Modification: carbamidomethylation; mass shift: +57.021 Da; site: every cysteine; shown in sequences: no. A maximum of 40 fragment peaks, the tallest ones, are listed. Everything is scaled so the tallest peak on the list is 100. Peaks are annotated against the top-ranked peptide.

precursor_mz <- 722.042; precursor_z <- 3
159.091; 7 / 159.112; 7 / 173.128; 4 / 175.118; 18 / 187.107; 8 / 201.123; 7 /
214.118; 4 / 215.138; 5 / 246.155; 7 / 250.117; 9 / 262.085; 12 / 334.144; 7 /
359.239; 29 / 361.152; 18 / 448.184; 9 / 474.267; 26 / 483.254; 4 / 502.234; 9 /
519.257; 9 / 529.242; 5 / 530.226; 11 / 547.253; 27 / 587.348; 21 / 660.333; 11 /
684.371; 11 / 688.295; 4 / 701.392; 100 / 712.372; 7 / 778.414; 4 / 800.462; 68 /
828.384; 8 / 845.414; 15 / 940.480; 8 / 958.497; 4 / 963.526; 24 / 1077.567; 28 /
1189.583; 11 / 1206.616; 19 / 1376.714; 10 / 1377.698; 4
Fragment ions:
  175.118 y1 +R
  246.155 y2 +A
  359.239 y3 +I
  474.267 y4 +D
  587.348 y5 +I
  701.392 y6 +N
  800.462 y7 +V
  963.526 y8 +Y
  1077.567 y9 +N
  1206.616 y10 +E
  1376.714 y12 +GL
  187.107 b2 +SV
  334.144 b3 +M(+15.99)
  448.184 b4 +N
  547.253 b5 +V
  660.333 b6 +L
  845.414 b8 +QG
  958.497 b9 +L
  684.371 y6-17
  1189.583 y10-17
  483.254 b5-64
  529.242 b5-18
  530.226 b5-17
  828.384 b8-17
  940.480 b9-18
  159.112 a2
  519.257 a5
  214.118 internal NV
  262.085 internal M(+15.99)N
  361.152 internal VM(+15.99)N
Proposed sequence: SVM(+15.99)NVLQGLENYVNIDIAR [0.99]
Modifications: oxidation on M3
Bonds covered: 17 of 18
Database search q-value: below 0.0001
From protein: NCKAP1 (MEDL_45277, A0A8S3TV25)
Precursor neutral mass: 2163.104 Da

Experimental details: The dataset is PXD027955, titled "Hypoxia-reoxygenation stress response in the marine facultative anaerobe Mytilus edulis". Organism(s): Mytilus edulis. Protein digestion was performed with trypsin. The measurements were made on Q Exactive.